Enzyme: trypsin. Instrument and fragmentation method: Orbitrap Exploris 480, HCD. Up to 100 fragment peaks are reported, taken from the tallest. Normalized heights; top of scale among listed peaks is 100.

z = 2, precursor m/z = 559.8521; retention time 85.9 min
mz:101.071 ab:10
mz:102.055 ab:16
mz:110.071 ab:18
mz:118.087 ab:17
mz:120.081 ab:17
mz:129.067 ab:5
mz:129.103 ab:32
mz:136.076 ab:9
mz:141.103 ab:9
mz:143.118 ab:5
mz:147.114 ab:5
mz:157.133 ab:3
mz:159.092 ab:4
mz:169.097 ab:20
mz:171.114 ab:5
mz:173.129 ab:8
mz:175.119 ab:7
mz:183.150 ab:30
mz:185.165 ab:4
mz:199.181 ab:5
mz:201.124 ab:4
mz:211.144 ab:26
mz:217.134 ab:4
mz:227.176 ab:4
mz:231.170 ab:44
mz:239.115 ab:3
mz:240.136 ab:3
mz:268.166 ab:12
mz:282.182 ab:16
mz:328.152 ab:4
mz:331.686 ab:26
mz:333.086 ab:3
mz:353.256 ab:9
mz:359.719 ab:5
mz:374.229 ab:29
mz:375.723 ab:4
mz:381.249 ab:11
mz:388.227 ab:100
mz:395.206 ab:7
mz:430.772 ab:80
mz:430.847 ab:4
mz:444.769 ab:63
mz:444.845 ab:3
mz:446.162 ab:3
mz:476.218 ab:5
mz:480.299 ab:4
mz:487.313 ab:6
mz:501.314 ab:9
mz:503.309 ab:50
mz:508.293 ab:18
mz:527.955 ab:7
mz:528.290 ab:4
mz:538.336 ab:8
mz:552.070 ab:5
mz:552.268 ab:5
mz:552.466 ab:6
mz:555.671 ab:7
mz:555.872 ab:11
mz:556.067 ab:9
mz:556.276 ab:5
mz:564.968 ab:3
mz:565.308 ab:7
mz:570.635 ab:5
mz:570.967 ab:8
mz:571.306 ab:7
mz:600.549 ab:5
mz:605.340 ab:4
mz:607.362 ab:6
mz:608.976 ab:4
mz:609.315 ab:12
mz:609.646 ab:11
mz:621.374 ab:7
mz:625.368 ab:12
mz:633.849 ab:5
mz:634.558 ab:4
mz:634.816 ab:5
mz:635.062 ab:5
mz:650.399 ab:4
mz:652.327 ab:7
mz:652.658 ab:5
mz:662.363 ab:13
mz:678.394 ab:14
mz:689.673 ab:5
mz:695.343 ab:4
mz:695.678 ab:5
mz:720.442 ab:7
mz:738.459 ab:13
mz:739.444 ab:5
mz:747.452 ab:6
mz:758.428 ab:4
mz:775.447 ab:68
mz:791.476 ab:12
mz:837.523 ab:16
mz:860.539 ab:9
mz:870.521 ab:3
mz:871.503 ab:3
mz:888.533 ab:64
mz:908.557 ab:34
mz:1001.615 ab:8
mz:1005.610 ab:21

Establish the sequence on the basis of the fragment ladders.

For precursor m/z 559.8521 and charge 2+: neutral mass 1117.690 Da.

y series (read from the C-terminus; start 19.018, water plus a proton):
y1 118.087: +99.069 = V
y2 231.170: +113.083 = L/I
y(n) 538.336: +307.166 = unidentified residues
y(n) 625.368: +87.032 = S
y(n) 738.459: +113.091 = L/I
y(n) 837.523: +99.064 = V
y(n) 908.557: +71.034 = A
y(n) 1005.610: +97.053 = P
Step from the last y ion to MH+: 113.09 = L/I

b ladder, read from the N-terminal end, beginning with a proton (1.007):
b2 211.144: +210.137 = a gap that fits L/I + P (order open)
b3 282.182: +71.038 = A
b4 381.249: +99.067 = V
b(n) 775.447: +394.198 = unidentified residues
b(n) 888.533: +113.086 = L/I
b(n) 1001.615: +113.082 = L/I
Subtract the last b ion from the whole peptide (MH+, less water): 99.07 = V

Joining the ladders at b 775.447 and y 538.336: 194.08 = a gap that fits G + H (order open)

Together the steps give LPAVLS{194.08}LLV, with each open stretch written as its mass. L = Leu or Ile.

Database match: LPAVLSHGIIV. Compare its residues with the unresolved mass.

194.08 Da is HG, whose residues add up to 194.080.
Whole peptide: calculated 1117.686 Da, measured 1117.690.

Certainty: firm
Fragment ions:
110.07  immonium H
118.09  y1
141.10  int PA-CO
143.12  int AV-CO
169.10  int PA
171.11  int AV
173.13  int LS-CO
183.15  a2
199.18  int II-CO
201.12  int LS
211.14  b2
227.18  int II
231.17  y2
268.17  int PAV
282.18  b3
353.26  a4
359.72  b7(2+)
381.25  b4
388.23  b8(2+)
395.21  int LSHG
444.77  b9(2+)
501.31  b10(2+)
503.31  y10(2+)
538.34  y5
605.34  int PAVLSH
607.36  y6-H2O
625.37  y6
720.44  y7-H2O
738.46  y7
747.45  a8
775.45  b8
837.52  y8
860.54  a9
870.52  b9-H2O
888.53  b9
908.56  y9
1001.62  b10
1005.61  y10